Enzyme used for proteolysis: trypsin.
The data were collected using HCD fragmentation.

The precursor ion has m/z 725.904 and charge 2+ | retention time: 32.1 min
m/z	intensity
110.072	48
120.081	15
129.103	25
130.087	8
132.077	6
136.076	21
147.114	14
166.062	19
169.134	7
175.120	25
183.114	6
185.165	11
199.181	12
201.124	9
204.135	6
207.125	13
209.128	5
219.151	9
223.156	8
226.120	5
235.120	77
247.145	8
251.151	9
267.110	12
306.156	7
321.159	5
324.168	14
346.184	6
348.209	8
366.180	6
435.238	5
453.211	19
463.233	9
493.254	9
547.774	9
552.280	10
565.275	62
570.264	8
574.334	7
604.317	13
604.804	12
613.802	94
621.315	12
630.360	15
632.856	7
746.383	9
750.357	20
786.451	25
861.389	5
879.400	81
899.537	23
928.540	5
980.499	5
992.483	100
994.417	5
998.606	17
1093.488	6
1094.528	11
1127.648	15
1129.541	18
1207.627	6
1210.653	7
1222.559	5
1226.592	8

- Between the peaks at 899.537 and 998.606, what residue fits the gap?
  The residue matching the gap of 99.069 is valine (V), residue mass 99.068.

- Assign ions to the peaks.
  175.120 (y1), 630.360 (y6), 786.451 (y8), 899.537 (y9), 998.606 (y10), 1127.648 (y11), 632.856 (y12^2), 324.168 (b3), 453.211 (b4), 552.280 (b5), 306.156 (b3-18), 366.180 (int VHE), 110.072 (imm H)

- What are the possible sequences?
  SVHEVLGVPTVSAR (near certain, 99%)

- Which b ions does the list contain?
  b3, b4 and b5.

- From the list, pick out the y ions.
  y1, y6, y8, y9, y10, y11 and y12.

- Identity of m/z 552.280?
  That's b5 at m/z 552.280, in other words the first 5 residues (SVHEV), charge 1+.